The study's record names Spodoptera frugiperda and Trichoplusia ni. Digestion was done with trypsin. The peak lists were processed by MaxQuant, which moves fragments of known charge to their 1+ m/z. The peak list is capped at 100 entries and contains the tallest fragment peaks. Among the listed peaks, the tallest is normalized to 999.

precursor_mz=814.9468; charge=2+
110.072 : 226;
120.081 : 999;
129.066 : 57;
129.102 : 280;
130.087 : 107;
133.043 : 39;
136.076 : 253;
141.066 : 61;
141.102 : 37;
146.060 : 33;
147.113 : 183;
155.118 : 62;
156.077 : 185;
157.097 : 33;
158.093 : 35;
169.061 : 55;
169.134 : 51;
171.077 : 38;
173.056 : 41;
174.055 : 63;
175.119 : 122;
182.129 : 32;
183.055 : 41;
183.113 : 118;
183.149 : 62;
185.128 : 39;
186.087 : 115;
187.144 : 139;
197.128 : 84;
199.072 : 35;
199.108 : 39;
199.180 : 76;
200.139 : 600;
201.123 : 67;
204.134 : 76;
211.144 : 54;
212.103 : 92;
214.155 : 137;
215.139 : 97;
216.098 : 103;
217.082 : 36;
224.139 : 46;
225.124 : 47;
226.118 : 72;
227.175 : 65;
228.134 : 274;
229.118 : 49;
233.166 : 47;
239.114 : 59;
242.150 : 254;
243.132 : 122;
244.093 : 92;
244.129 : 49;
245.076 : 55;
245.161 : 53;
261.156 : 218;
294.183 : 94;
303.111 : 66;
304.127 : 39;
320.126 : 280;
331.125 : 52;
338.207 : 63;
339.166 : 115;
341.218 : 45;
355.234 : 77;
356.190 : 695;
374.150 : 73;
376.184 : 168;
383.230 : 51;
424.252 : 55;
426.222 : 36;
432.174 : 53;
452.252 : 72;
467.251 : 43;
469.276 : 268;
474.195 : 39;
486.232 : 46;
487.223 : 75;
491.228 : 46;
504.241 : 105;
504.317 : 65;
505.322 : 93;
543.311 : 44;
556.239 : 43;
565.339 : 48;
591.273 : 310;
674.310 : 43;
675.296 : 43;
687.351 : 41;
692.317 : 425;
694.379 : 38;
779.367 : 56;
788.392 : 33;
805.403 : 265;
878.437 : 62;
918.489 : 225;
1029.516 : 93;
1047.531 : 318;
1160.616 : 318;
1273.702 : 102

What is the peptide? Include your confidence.
NLQLIELITSQDNK
Chance of being right: 99%
Alternatives: nothing close

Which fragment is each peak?
b3+	356.190
a2+	200.139
y6+	692.317
y9+	1047.531
y10+	1160.616
y5+	591.273
y1-H2O+	129.102
b2+	228.134
b4+	469.276
y7+	805.403
LQ internal	242.150
y8+	918.489
y2+	261.156
y1+	147.113
y3+	376.184
IT-CO internal	187.144
LQ-CO internal	214.155
IE internal	243.132
b3-NH3+	339.166
y1-NH3+	130.087
y4+	504.241
SQ internal	216.098
y11+	1273.702
IT internal	215.139
y9-H2O+	1029.516
QD internal	244.093
IT-H2O internal	197.128
LQL internal	355.234
LI-CO internal	199.180
b4-NH3+	452.252
LI internal	227.175
TSQD internal	432.174
SQD internal	331.125
y2-NH3+	244.129
b5-NH3+	565.339
IE-H2O internal	225.124
y4-H2O+	486.232
y6-H2O+	674.310
y6-NH3+	675.296
b6-NH3+	694.379

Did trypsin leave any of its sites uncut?
There are none.